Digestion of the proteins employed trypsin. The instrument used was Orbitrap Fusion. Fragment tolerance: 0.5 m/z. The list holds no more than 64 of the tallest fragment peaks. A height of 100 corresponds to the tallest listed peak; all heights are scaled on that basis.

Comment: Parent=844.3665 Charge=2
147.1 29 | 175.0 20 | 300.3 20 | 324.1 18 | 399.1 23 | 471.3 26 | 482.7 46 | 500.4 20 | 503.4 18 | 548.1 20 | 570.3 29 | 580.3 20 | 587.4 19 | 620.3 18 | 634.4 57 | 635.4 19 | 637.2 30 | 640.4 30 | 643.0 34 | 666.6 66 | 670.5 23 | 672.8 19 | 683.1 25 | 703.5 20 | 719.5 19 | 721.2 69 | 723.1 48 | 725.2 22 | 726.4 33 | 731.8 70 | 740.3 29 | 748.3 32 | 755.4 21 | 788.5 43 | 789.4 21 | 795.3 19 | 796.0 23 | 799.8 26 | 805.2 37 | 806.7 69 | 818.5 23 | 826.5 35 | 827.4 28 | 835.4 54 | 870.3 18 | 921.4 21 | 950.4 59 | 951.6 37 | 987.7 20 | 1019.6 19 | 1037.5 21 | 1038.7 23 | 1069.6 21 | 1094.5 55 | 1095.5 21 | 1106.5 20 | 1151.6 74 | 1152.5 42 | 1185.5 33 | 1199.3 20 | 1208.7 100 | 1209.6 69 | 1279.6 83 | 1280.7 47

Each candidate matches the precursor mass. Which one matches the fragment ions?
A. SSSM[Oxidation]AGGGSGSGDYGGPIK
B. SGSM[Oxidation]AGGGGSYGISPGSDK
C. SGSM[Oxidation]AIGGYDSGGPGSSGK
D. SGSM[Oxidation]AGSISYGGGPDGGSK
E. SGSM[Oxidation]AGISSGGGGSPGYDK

Pick A, SSSM[Oxidation]AGGGSGSGDYGGPIK. The b and y ions that match come to 14 for A, 5 for B, 2 for C, 5 for D and 5 for E.

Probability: 0.99
Peak labels:
- y1 or a2, 147.1
- b2, 175.0
- y5, 471.3
- y12²⁺, 548.1
- y6, 634.4
- y6 isotope, 635.4
- y15²⁺, 640.4
- b10, 795.3
- y8, 806.7
- precursor-H2O²⁺, 835.4
- b12-H2O, 921.4
- y10, 950.4
- y10 isotope, 951.6
- y11, 1037.5
- y12, 1094.5
- y12 isotope, 1095.5
- y13, 1151.6
- y13 isotope, 1152.5
- b14-H2O, 1199.3
- y14, 1208.7
- y14 isotope, 1209.6
- y15, 1279.6
- y15 isotope, 1280.7